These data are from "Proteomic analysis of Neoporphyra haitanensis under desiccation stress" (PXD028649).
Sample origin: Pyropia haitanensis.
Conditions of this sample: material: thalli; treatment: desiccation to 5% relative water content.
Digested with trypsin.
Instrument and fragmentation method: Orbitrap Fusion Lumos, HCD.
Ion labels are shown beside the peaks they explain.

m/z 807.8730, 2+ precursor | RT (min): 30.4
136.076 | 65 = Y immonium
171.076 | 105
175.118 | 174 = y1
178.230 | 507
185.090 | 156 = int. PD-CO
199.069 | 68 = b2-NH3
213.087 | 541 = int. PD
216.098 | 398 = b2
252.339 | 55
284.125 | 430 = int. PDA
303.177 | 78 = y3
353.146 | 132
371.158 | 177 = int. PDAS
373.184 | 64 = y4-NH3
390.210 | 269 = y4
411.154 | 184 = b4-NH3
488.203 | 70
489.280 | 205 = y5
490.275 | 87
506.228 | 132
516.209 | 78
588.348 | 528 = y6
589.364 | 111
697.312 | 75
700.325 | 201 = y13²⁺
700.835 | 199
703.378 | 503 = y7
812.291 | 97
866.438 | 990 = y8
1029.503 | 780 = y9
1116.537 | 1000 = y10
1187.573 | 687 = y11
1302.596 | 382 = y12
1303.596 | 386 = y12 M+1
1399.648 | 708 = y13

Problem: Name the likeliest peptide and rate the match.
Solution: TNPDASYYDVVSGAR
Confidence: very strong

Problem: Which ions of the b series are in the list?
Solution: b2.